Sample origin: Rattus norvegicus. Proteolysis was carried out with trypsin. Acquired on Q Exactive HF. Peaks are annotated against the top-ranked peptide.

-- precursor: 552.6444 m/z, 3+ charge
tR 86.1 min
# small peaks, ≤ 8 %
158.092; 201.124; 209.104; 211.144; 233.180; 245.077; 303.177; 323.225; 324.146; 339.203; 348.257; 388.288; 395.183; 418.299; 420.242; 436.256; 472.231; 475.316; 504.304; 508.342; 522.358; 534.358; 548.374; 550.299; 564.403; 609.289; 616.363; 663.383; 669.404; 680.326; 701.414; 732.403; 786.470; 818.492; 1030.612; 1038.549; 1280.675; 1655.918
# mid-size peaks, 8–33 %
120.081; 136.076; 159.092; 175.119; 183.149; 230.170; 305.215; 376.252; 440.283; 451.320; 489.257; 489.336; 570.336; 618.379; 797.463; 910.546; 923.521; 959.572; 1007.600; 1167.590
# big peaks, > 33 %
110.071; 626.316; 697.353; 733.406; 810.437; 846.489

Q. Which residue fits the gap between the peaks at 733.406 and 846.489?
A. A residue mass of 113.084, that of leucine or isoleucine (L/I), matches the observed gap of 113.083.

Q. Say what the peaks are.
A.
175.12  y1
303.18  y2
489.26  y3
626.32  y4
697.35  y5
810.44  y6
923.52  y7
1038.55  y8
1167.59  y9
1280.68  y10
376.25  b1
489.34  b2
618.38  b3
733.41  b4
846.49  b5
959.57  b6
1030.61  b7
158.09  y1-17
472.23  y3-17
609.29  y4-17
680.33  y5-17
732.40  b10-18(2+)
348.26  a1
818.49  a5
1655.92  prec
209.10  internal AH
245.08  internal ED
324.15  internal HW
395.18  internal AHW
110.07  imm. H
159.09  imm. W
305.22  tag ion

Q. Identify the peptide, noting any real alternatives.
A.
1) [TMTpro]-ALEDLLAHWQR (secure, 99%)